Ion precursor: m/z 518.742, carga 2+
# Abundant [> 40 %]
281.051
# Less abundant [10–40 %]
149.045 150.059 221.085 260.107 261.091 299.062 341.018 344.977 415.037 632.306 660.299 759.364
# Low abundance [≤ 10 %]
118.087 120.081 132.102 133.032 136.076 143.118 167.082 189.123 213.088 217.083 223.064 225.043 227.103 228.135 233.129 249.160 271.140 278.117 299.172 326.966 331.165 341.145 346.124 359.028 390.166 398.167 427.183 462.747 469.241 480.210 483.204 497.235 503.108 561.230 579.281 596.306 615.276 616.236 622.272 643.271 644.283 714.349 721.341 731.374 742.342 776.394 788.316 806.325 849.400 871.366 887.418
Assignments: y1 +M 150.059; y2 +Q 278.117; b3 +YPE 390.166; b5 +NG 561.230; b6 +V 660.299; b7 +V 759.364; b8 +Q 887.418; y2-H2O 260.107; y2-NH3 261.091; b6-NH3 643.271; b7-NH3 742.342; a2 233.129; a6 632.306; a7 731.374; immonium Y 136.076
Best match: YPENGVVQM
Estimated confidence: 99%
Modified residues: none; Molecular formula: C45H69N11O15S; Share of listed intensity explained: 24%; Bond coverage: 5 of 8; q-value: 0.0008; Source protein: E3 ubiquitin-protein ligase UHRF1 (UHRF1, Q96T88); Position in protein: 191-199; Species: Homo sapiens; Precursor neutral mass: 1035.469 Da

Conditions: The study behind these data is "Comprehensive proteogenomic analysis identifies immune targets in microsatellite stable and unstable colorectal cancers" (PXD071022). Sample origin: Homo sapiens. Conditions of this sample: material: primary tumor tissue (rectum); clinical group: rectum adenocarcinoma; extract: HLA class I peptides (W6/32 immunoprecipitation). Note that the peptides were measured with no protease digestion. Instrument | Orbitrap Ascend.